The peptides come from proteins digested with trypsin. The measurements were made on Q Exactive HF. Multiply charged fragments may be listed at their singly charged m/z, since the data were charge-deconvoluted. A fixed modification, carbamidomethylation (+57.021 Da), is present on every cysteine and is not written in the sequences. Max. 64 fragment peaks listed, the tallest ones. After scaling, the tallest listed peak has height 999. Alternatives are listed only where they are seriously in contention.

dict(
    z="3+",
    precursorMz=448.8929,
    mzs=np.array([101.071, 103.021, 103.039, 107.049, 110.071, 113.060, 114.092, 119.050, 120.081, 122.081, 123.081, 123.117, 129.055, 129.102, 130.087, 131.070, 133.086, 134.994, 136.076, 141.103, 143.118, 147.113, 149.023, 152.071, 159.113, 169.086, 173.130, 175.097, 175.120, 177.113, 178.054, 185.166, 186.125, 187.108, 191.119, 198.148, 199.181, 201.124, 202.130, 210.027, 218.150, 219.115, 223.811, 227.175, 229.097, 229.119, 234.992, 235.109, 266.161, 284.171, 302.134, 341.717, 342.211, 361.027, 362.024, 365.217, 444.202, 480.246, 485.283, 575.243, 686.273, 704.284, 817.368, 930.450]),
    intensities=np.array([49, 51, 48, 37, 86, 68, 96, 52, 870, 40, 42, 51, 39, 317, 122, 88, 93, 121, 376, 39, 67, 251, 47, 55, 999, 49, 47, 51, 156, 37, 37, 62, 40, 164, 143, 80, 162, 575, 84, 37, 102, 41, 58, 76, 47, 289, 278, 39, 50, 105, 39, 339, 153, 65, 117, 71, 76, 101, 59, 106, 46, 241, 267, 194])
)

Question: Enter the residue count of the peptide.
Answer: Residues: 11.

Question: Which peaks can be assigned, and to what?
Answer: 159.113 -> a2, 129.102 -> y1-H2O, 817.368 -> y6, 147.113 -> y1, 704.284 -> y5, 930.450 -> y7, 187.108 -> b2, 130.087 -> y1-NH3, 575.243 -> y4, 284.171 -> y2, 110.071 -> immonium H, 444.202 -> y3, 266.161 -> y2-H2O, 686.273 -> y5-H2O, 302.134 -> b3

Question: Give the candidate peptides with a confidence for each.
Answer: SVDILLEMCHK
Assignment confidence: near certain, 99%

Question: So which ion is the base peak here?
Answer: The ion at m/z 159.113 is a2, corresponding to the first 2 residues (SV), charge 1+, minus CO.

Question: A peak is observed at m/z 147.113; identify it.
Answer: At m/z 147.113: y1, corresponding to the last residue (K), charge 1+.

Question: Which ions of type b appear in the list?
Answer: b2 and b3.

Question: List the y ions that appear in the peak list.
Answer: y1, y2, y3, y4, y5, y6 and y7.